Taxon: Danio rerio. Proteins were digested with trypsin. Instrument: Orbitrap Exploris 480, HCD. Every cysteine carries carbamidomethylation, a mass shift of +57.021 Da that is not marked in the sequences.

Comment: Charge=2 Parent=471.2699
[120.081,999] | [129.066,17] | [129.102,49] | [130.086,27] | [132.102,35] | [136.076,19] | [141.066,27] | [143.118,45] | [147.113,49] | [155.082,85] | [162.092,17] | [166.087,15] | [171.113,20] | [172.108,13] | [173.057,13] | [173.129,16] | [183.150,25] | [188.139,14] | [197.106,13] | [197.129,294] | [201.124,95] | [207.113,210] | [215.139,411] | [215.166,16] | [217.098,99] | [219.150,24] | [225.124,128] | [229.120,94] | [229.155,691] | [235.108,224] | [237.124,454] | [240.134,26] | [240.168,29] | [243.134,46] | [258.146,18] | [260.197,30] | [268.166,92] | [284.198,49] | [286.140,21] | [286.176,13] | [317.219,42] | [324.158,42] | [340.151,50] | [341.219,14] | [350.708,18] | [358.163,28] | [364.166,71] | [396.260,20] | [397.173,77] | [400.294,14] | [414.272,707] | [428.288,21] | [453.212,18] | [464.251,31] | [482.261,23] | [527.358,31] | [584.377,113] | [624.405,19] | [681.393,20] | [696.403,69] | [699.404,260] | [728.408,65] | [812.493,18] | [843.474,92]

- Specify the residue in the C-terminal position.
  K (lysine).

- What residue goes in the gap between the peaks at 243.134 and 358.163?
  The two peaks differ by 115.029; this matches aspartate (D), residue mass 115.027.

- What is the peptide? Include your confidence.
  {"ELDGIPGIK": "high, 99%"}

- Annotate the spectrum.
  y1 +K (147.113), y2 +I (260.197), y3 +G (317.219), y4 +P (414.272), y5 +I (527.358), y6 +G (584.377), y7 +D (699.404), y8 +L (812.493), b2 +EL (243.134), b3 +D (358.163), y1-H2O (129.102), y1-NH3 (130.086), y4-H2O (396.260), y7-H2O (681.393), b2-H2O (225.124), b3-H2O (340.151), b4-H2O (397.173), a2 (215.139), int GIP (268.166), int LDG (286.140)

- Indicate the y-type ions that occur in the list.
  y1, y2, y3, y4, y5, y6, y7 and y8.

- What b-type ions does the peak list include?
  b2 and b3.